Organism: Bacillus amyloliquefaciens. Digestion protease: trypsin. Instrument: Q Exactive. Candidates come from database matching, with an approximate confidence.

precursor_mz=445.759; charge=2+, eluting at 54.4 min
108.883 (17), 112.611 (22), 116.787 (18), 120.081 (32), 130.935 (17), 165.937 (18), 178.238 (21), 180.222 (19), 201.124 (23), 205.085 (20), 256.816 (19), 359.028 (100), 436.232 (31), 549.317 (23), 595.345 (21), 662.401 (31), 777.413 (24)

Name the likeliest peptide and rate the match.
IDLIGGFR
Match probability: 0.99

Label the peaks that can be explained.
120.081 immonium F
201.124 a_2
436.232 y_4
549.317 y_5
662.401 y_6
777.413 y_7

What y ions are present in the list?
y4, y5, y6 and y7.